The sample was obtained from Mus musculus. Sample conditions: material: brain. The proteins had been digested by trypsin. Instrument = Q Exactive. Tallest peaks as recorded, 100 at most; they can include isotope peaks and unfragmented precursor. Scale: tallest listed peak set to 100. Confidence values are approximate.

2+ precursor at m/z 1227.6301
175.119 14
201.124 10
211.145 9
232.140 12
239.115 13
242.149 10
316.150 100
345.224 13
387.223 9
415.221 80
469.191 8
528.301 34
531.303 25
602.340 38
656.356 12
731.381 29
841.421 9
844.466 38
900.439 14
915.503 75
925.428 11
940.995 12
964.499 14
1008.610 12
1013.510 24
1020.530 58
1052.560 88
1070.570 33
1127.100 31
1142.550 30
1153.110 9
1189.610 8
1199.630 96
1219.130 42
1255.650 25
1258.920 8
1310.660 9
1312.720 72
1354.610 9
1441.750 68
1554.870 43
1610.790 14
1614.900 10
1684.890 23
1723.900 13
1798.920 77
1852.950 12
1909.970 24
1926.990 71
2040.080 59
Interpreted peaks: 175.119 = y1; 232.140 = y2; 242.149 = LQ internal; 316.150 = b3; 345.224 = y3; 387.223 = a4; 415.221 = b4; 528.301 = b5; 531.303 = y4; 602.340 = y5; 656.356 = b6; 731.381 = y6; 844.466 = y7; 900.439 = b8; 915.503 = y8; 1013.510 = b9; 1020.530 = y17²⁺; 1052.560 = y9; 1142.550 = b10; 1199.630 = y10; 1219.130 = p-NH3²⁺; 1255.650 = b11; 1312.720 = y11; 1441.750 = y12; 1554.870 = y13; 1610.790 = b14; 1723.900 = b15; 1798.920 = y15; 1852.950 = b16; 1909.970 = y16-NH3; 1926.990 = y16; 2040.080 = y17
Match: SDLVLQDELELFHALEAWLGR (confidence 90%)
Modifications: none
Molecular formula: C112H172N28O34
Error: -5.5 ppm
From protein: BTB/POZ domain-containing protein 17 (Btbd17, Q9DB72)
Residues whose order the peaks leave open: S1-L3, D7-E8